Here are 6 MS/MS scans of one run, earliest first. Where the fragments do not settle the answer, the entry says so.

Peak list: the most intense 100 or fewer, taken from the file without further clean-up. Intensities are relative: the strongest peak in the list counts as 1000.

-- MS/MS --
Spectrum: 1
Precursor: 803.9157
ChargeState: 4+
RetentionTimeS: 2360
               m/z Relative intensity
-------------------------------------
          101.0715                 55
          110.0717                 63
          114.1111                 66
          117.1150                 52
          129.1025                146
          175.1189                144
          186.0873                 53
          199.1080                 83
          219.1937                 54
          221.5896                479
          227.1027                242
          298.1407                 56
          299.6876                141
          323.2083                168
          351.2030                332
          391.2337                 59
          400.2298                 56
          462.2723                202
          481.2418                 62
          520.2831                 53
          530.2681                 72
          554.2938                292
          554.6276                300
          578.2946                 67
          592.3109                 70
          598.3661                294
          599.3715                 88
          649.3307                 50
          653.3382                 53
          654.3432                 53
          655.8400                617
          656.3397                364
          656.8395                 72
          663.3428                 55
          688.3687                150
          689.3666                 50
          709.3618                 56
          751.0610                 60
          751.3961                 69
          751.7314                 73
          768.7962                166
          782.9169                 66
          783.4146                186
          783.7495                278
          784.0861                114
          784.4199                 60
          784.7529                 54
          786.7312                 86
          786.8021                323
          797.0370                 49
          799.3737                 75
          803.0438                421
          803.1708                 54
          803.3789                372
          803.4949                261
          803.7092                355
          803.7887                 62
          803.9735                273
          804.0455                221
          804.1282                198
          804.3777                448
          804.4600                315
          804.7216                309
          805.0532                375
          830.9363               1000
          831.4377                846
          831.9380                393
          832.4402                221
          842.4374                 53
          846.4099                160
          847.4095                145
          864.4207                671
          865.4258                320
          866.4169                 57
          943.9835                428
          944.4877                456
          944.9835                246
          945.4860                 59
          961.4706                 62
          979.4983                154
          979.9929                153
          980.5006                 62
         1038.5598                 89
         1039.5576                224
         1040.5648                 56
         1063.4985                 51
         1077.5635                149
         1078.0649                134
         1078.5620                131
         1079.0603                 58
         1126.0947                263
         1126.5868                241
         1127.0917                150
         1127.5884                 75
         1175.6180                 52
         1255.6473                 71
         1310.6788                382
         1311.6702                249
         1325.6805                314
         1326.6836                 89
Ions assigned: y_1 +R 175.1189; y_5 598.3661; y_5 2+ 299.6876; y_9 1039.5576; y_9 2+ 520.2831; y_12 +PSS 1310.6788; y_12 2+ 655.8400; y_16 2+ 830.9363; y_16 3+ 554.2938; y_18 2+ +PE 943.9835; y_19 2+ +A 979.4983; y_19 3+ 653.3382; y_21 2+ +PV 1077.5635; y_22 2+ +P 1126.0947; y_22 3+ 751.0610; y_23 3+ +P 783.4146; b_6 592.3109; b_7 +G 649.3307; b_9 +SQ 864.4207; b_10 +P 961.4706; b_10 2+ 481.2418; b_12 2+ +PP 578.2946; b_14 +VA 1325.6805; b_14 2+ 663.3428; b_9-H2O 846.4099; internal PT 199.1080; internal PE 227.1027; internal APE 298.1407; internal PGPV 351.2030; internal PPPV 391.2337; internal PPPVA 462.2723; imm(Q) 101.0715; y_16 3+ isotope 554.6276; y_5 isotope 599.3715; y_12 2+ isotope 656.3397; y_12 2+ 2nd isotope 656.8395; y_22 3+ isotope 751.3961; y_22 3+ 2nd isotope 751.7314; y_23 3+ isotope 783.7495; y_23 3+ 2nd isotope 784.0861; y_23 3+ 3rd isotope 784.4199; y_16 2+ isotope 831.4377; y_16 2+ 2nd isotope 831.9380; y_16 2+ 3rd isotope 832.4402; b_9-H2O isotope 847.4095; b_9 isotope 865.4258; y_18 2+ isotope 944.4877; y_18 2+ 2nd isotope 944.9835; y_18 2+ 3rd isotope 945.4860; y_19 2+ isotope 979.9929; y_19 2+ 2nd isotope 980.5006; y_9 isotope 1040.5648; y_21 2+ isotope 1078.0649; y_21 2+ 2nd isotope 1078.5620; y_21 2+ 3rd isotope 1079.0603; y_22 2+ isotope 1126.5868; y_22 2+ 2nd isotope 1127.0917; y_22 2+ 3rd isotope 1127.5884; b_14 isotope 1326.6836
Best hit: KYGGSVGSQPPPVAPEPGPVPSSPSQEPPTKR selected as M+1 (probable, 90%)
Matched intensity: 65%

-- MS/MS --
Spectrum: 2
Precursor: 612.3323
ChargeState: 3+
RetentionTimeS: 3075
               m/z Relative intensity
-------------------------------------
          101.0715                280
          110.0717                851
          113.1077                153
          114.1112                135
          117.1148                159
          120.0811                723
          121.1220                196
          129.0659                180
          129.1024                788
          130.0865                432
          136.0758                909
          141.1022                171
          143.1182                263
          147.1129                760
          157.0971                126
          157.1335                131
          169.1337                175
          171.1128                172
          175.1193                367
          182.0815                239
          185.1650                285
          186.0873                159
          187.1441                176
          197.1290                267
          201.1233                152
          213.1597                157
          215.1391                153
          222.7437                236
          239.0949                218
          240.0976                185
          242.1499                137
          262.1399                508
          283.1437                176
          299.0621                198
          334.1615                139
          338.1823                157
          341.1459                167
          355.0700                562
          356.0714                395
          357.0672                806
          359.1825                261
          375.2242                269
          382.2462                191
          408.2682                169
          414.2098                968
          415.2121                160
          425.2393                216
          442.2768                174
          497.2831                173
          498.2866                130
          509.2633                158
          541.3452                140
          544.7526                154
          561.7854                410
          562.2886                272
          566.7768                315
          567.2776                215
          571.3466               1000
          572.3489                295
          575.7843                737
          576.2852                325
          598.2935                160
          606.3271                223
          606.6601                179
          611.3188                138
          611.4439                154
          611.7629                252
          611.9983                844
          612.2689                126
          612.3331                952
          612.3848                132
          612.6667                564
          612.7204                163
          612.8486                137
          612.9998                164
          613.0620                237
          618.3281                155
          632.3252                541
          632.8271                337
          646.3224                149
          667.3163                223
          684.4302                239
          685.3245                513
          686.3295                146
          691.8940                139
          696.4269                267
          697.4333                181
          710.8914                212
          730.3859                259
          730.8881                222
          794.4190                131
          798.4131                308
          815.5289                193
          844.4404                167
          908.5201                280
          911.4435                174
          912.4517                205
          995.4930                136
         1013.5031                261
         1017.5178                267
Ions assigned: y_1 +K 147.1129; y_2 +D 262.1399; y_3 +L 375.2242; y_5 +PV 571.3466; y_6 +I 684.4302; y_8 +SH 908.5201; y_13 2+ 710.8914; b_4 414.2098; b_6 +PS 598.2935; b_7 +S 685.3245; b_8 +L 798.4131; b_10 +QS 1013.5031; b_11 2+ +H 575.7843; b_12 2+ +I 632.3252; b_14 2+ +PV 730.3859; b_16 2+ +LD 844.4404; y_1-H2O 129.1024; y_1-NH3 130.0865; b_7-H2O 667.3163; b_7-H2O 2+ 334.1615; b_10-H2O 995.4930; b_11-H2O 2+ 566.7768; p-NH3 3+ 606.3271; p 3+ 611.9983; internal SHI 338.1823; internal PVLD 425.2393; imm(Q) 101.0715; imm(H) 110.0717; b_4 isotope 415.2121; b_11-H2O 2+ isotope 567.2776; y_5 isotope 572.3489; b_11 2+ isotope 576.2852; p-NH3 3+ isotope 606.6601; p 3+ isotope 612.3331; p 3+ 2nd isotope 612.6667; p 3+ 3rd isotope 612.9998; b_12 2+ isotope 632.8271; b_7 isotope 686.3295; b_14 2+ isotope 730.8881
Best hit: RAADPSSLQSHIPVLDK selected as M+1 (probable, 90%)
Matched intensity: 52%

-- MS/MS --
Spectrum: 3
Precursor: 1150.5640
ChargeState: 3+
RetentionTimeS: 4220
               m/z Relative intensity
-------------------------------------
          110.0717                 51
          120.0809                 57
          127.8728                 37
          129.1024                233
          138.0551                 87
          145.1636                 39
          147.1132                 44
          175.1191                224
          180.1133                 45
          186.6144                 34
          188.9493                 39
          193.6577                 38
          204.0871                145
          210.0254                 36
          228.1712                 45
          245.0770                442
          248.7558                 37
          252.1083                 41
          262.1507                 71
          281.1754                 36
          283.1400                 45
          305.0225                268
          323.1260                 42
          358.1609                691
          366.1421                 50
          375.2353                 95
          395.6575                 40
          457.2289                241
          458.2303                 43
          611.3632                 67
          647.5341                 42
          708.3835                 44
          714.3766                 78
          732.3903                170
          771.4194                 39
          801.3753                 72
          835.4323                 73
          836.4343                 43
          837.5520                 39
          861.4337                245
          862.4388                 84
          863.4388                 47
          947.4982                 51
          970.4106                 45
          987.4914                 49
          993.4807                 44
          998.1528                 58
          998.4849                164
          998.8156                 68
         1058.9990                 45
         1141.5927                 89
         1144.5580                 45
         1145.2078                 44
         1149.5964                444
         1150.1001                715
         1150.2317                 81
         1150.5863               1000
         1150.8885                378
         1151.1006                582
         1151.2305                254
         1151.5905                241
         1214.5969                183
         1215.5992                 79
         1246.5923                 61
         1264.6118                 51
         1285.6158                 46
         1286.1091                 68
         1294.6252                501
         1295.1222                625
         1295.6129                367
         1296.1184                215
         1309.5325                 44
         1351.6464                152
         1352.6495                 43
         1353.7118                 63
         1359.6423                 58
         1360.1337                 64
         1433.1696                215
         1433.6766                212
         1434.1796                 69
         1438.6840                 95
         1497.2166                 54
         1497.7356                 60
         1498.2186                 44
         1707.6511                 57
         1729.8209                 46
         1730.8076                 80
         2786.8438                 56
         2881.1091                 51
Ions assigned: y_1 +R 175.1191; y_3 +SL 375.2353; y_5 +HV 611.3632; y_10 1214.5969; y_11 +H 1351.6464; y_12 +S 1438.6840; y_13 2+ +Y 801.3753; y_14 +Q[Deamidated] 1730.8076; y_17 2+ +GVV 993.4807; y_22 2+ 1246.5923; y_24 2+ +EP 1359.6423; y_25 2+ +F 1433.1696; y_26 2+ +K 1497.2166; b_2 +DE 245.0770; b_3 +L 358.1609; b_4 +V 457.2289; b_6 +KF 732.3903; b_7 +E 861.4337; b_6-H2O 714.3766; b_9-NH3 998.4849; p-H2O 3+ 1144.5580; internal VK 228.1712; internal PGQ 283.1400; imm(H) 110.0717; imm(F) 120.0809; b_4 isotope 458.2303; b_7 isotope 862.4388; b_7 2nd isotope 863.4388; y_10 isotope 1215.5992; y_11 isotope 1352.6495; y_24 2+ isotope 1360.1337; y_25 2+ isotope 1433.6766; y_25 2+ 2nd isotope 1434.1796
Best hit: DELVKFEPGQSYAGVVQ[Deamidated]YSHSQMQEHVSLR (possible, 45%); alternatively DELVKFEPGQ[Deamidated]SYAGVVQYSHSQMQEHVSLR (possible, 40%); alternatively DELVKFEPGQSYAGVVQYSHSQMQEHVSLR selected as M+1 (unlikely, 5%)

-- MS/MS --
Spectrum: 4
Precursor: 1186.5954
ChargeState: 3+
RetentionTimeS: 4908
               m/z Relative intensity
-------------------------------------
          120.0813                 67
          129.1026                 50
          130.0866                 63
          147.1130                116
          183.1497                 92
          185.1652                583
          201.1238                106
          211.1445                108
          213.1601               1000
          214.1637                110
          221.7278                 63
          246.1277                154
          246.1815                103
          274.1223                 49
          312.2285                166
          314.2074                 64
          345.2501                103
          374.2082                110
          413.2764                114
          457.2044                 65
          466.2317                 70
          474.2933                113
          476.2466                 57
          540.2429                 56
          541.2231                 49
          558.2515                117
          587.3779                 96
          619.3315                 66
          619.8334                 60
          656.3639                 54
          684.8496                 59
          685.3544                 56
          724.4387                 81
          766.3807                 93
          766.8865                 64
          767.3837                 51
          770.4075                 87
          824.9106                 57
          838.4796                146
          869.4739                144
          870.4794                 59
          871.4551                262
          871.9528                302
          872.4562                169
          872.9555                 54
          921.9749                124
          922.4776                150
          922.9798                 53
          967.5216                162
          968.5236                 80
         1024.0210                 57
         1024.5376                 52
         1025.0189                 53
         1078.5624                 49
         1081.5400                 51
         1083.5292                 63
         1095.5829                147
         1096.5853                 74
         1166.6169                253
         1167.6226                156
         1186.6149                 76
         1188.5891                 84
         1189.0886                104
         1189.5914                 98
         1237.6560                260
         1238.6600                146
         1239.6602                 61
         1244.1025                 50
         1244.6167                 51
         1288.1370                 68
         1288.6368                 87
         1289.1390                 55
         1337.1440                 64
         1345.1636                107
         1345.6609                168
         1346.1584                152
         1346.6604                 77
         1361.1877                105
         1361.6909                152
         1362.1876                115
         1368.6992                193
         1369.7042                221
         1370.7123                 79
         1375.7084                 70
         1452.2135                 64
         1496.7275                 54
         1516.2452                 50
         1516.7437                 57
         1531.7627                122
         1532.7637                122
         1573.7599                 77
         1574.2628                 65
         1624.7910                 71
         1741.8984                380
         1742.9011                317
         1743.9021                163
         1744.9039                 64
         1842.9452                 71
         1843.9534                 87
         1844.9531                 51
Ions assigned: y_1 +K 147.1130; y_2 +V 246.1815; y_3 +V 345.2501; y_4 +E 474.2933; y_5 +L 587.3779; y_6 +H 724.4387; y_7 +N 838.4796; y_8 +E 967.5216; y_9 +Q 1095.5829; y_10 +A 1166.6169; y_11 +A 1237.6560; y_11 2+ 619.3315; y_12 +M 1368.6992; y_12 2+ 684.8496; y_13 +Y 1531.7627; y_13 2+ 766.3807; y_15 +PL 1741.8984; y_15 2+ 871.4551; y_16 +T 1842.9452; y_16 2+ 921.9749; y_18 2+ +GF 1024.0210; y_21 2+ +SQN 1188.5891; y_23 2+ +AQ 1288.1370; y_24 2+ +N 1345.1636; b_2 +VL 213.1601; b_3 +V 312.2285; b_4 +T 413.2764; b_7 +N[Deamidated]GA 656.3639; b_8 +N 770.4075; b_9 +V 869.4739; y_1-H2O 129.1026; y_1-NH3 130.0866; y_9-NH3 1078.5624; y_22-NH3 2+ 1244.1025; a_2 185.1652; internal PL-CO 183.1497; internal VT 201.1238; internal PL 211.1445; internal MAA 274.1223; internal LVT 314.2074; internal PLY 374.2082; imm(F) 120.0813; b_2 isotope 214.1637; y_11 2+ isotope 619.8334; y_12 2+ isotope 685.3544; y_13 2+ isotope 766.8865; y_13 2+ 2nd isotope 767.3837; b_9 isotope 870.4794; y_15 2+ isotope 871.9528; y_15 2+ 2nd isotope 872.4562; y_15 2+ 3rd isotope 872.9555; y_16 2+ isotope 922.4776; y_16 2+ 2nd isotope 922.9798; y_8 isotope 968.5236; y_9 isotope 1096.5853; y_10 isotope 1167.6226; y_21 2+ isotope 1189.0886; y_21 2+ 2nd isotope 1189.5914; y_11 isotope 1238.6600; y_11 2nd isotope 1239.6602; y_23 2+ isotope 1288.6368; y_23 2+ 2nd isotope 1289.1390; y_24 2+ isotope 1345.6609; y_24 2+ 2nd isotope 1346.1584; y_24 2+ 3rd isotope 1346.6604; y_12 isotope 1369.7042; y_12 2nd isotope 1370.7123; y_13 isotope 1532.7637; y_15 isotope 1742.9011; y_15 2nd isotope 1743.9021; y_15 3rd isotope 1744.9039; y_16 isotope 1843.9534; y_16 2nd isotope 1844.9531
Best hit: VLVTN[Deamidated]GANVNAQSQNGFTPLYMAAQENHLEVVK (probable, 90%); alternatively VLVTNGAN[Deamidated]VNAQSQNGFTPLYMAAQENHLEVVK (unlikely, 5%)
Matched intensity: 83%

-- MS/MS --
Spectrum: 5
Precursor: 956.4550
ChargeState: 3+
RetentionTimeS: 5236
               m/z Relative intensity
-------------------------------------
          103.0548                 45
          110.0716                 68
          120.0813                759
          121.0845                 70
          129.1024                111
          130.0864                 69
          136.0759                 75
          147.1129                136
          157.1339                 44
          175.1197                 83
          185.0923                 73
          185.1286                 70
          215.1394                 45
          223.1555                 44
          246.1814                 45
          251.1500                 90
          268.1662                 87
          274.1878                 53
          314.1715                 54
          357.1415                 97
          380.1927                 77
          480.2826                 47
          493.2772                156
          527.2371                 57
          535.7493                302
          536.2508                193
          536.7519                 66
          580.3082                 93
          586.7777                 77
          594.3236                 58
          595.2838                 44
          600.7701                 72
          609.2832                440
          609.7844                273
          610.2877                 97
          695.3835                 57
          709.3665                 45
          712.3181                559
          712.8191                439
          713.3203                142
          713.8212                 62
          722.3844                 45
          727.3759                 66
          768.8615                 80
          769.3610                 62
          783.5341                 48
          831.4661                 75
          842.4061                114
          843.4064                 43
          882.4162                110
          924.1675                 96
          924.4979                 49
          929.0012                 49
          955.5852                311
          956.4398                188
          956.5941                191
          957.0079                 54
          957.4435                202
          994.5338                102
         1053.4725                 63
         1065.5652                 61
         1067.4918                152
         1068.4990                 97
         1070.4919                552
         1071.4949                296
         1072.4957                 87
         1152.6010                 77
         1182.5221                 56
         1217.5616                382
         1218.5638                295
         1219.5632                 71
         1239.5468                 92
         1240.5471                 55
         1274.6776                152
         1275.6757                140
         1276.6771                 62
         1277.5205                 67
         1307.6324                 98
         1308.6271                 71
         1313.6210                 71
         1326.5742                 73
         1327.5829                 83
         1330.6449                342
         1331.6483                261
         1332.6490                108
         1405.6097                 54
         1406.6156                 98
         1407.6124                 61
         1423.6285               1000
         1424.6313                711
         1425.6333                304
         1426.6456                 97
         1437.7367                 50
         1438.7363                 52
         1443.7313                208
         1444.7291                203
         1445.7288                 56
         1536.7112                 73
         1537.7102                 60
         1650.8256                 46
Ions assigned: y_1 +K 147.1129; y_2 +V 246.1814; y_4 +SF 480.2826; y_5 +N 594.3236; y_6 +Q 722.3844; y_7 +C[Carbamidomethyl] 882.4162; y_9 +GQ 1067.4918; y_10 +D 1182.5221; y_11 +G 1239.5468; y_12 +S 1326.5742; y_13 +P 1423.6285; y_13 2+ 712.3181; y_14 +I 1536.7112; y_14 2+ 768.8615; b_2 +HL 251.1500; b_3 +E 380.1927; b_4 +I 493.2772; b_5 +S 580.3082; b_6 +F 727.3759; b_7 +D 842.4061; b_9 +NN 1070.4919; b_9 2+ 535.7493; b_10 +F 1217.5616; b_10 2+ 609.2832; b_11 +L 1330.6449; b_12 +I 1443.7313; y_1-H2O 129.1024; y_1-NH3 130.0864; y_13-H2O 1405.6097; b_6-H2O 709.3665; b_9-NH3 1053.4725; b_9-NH3 2+ 527.2371; b_10-NH3 2+ 600.7701; b_11-NH3 1313.6210; a_2 223.1555; internal PS 185.0923; internal PSGD 357.1415; imm(H) 110.0716; imm(F) 120.0813; imm(F) isotope 121.0845; b_9 2+ isotope 536.2508; b_9 2+ 2nd isotope 536.7519; b_10 2+ isotope 609.7844; b_10 2+ 2nd isotope 610.2877; y_13 2+ isotope 712.8191; y_13 2+ 2nd isotope 713.3203; y_13 2+ 3rd isotope 713.8212; y_14 2+ isotope 769.3610; b_7 isotope 843.4064; y_9 isotope 1068.4990; b_9 isotope 1071.4949; b_9 2nd isotope 1072.4957; b_10 isotope 1218.5638; b_10 2nd isotope 1219.5632; y_11 isotope 1240.5471; y_12 isotope 1327.5829; b_11 isotope 1331.6483; b_11 2nd isotope 1332.6490; y_13-H2O isotope 1406.6156; y_13-H2O 2nd isotope 1407.6124; y_13 isotope 1424.6313; y_13 2nd isotope 1425.6333; y_13 3rd isotope 1426.6456; b_12 isotope 1444.7291; b_12 2nd isotope 1445.7288; y_14 isotope 1537.7102
Best hit: HLEISFDNNFLIPSGDGQC[Carbamidomethyl]QNSFVK selected as M+1 (probable, 90%)
Matched intensity: 79%

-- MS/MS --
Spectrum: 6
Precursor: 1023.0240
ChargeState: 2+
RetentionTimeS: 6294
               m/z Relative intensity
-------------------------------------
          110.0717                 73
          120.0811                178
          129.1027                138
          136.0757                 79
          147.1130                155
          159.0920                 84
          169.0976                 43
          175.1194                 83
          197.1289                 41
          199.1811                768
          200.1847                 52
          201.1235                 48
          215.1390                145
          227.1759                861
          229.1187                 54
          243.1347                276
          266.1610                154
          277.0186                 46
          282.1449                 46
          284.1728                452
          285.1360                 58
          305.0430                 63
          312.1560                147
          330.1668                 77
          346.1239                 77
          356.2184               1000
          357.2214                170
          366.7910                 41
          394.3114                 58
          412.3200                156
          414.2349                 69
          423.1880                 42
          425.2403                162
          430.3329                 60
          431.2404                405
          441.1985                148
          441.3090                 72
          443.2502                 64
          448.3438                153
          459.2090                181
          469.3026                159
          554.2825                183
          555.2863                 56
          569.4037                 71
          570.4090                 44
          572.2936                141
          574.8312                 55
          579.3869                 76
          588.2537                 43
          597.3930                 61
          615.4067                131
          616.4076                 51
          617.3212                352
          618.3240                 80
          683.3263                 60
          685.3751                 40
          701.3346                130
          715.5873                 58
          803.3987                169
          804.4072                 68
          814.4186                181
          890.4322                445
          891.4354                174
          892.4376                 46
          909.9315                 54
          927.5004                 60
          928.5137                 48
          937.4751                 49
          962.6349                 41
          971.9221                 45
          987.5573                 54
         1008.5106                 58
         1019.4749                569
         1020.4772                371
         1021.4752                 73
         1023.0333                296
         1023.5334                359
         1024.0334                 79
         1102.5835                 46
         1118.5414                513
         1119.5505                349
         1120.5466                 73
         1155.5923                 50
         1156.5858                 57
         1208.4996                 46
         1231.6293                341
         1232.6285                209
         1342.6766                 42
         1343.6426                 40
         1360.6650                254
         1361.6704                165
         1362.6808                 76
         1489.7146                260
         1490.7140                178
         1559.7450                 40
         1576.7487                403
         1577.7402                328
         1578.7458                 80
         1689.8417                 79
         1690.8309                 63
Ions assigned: y_1 +K 147.1130; y_2 +H 284.1728; y_3 +F 431.2404; y_4 +W 617.3212; y_5 +W 803.3987; y_6 +S 890.4322; y_7 +E 1019.4749; y_8 +V 1118.5414; y_9 +L 1231.6293; y_10 +E 1360.6650; y_11 +E 1489.7146; y_12 +S 1576.7487; y_13 +L 1689.8417; y_14 2+ +E 909.9315; b_2 +LL 227.1759; b_3 +E 356.2184; b_4 +L 469.3026; b_6 +SE 685.3751; b_7 +E 814.4186; b_8 +L 927.5004; y_1-H2O 129.1027; y_2-H2O 266.1610; y_10-NH3 1343.6426; a_2 199.1811; a_4 441.3090; internal LS 201.1235; internal LE-CO 215.1390; internal VE 229.1187; internal LE 243.1347; internal FH 285.1360; internal ELS-H2O 312.1560; internal ELS 330.1668; internal SEE 346.1239; internal LELS 443.2502; internal ELSE 459.2090; imm(H) 110.0717; imm(F) 120.0811; imm(W) 159.0920; a_2 isotope 200.1847; b_3 isotope 357.2214; y_4 isotope 618.3240; y_5 isotope 804.4072; y_6 isotope 891.4354; y_6 2nd isotope 892.4376; y_7 isotope 1020.4772; y_7 2nd isotope 1021.4752; y_8 isotope 1119.5505; y_8 2nd isotope 1120.5466; y_9 isotope 1232.6285; y_10 isotope 1361.6704; y_10 2nd isotope 1362.6808; y_11 isotope 1490.7140; y_12 isotope 1577.7402; y_12 2nd isotope 1578.7458; y_13 isotope 1690.8309
Best hit: LLELSEELVESWWFHK (confident, 99%)
Matched intensity: 76%

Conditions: This one is from Homo sapiens. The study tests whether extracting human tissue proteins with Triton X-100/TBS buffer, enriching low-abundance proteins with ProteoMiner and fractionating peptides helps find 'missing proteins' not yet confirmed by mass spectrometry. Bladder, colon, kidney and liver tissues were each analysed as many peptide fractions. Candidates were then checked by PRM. Protein cleavage by trypsin. The experiment used HCD for fragmentation.